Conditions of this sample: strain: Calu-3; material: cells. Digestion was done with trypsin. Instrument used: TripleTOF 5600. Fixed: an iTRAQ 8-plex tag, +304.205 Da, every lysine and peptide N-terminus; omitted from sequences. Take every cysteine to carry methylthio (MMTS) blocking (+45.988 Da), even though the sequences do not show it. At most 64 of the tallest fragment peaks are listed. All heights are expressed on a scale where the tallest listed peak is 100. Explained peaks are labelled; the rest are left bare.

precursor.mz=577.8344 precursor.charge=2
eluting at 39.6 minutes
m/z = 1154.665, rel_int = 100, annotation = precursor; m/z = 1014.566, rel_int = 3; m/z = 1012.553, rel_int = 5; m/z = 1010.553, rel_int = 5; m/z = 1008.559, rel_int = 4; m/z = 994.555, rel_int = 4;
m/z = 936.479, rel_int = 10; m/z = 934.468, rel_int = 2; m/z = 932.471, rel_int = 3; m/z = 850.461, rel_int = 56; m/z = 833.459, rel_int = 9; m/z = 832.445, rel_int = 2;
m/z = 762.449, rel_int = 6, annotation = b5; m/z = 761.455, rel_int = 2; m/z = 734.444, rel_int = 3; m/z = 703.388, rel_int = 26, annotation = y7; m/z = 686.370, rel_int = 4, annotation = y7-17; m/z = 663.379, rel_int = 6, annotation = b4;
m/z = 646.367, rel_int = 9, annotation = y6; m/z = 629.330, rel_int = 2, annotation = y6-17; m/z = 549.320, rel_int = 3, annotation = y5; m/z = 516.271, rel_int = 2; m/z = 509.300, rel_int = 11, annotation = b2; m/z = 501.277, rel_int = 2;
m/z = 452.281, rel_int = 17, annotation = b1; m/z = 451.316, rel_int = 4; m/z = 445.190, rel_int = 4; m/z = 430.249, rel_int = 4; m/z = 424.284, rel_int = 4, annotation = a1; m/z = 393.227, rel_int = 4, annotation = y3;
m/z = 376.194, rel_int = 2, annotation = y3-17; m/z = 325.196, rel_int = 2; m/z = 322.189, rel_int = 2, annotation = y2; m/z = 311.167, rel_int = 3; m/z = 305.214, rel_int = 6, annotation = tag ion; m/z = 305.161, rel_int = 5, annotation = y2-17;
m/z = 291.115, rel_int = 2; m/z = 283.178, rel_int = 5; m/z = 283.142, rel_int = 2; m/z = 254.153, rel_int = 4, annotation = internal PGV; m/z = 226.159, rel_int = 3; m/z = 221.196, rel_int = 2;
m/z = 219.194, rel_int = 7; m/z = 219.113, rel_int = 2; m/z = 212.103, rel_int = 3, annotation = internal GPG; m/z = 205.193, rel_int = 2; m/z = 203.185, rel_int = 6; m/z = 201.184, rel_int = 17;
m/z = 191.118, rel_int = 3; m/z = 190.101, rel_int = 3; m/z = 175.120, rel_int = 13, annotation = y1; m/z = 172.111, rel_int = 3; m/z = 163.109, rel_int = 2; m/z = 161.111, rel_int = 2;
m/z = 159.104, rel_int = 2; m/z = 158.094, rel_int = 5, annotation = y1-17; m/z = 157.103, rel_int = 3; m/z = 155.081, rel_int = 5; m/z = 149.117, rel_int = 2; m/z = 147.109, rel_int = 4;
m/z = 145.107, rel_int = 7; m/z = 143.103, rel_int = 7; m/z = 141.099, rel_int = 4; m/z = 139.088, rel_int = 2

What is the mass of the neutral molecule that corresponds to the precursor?
Take the m/z, subtract 1.00728, multiply what remains by 2, and you get 1153.654 Da.

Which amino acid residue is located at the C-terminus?
It is arginine (R).

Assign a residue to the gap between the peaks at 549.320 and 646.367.
The distance between the peaks is 97.047, which fits the residue mass of proline (P), 97.053.

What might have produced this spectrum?
FGPGVAFR
Estimated probability: 99%

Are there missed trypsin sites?
Zero missed sites.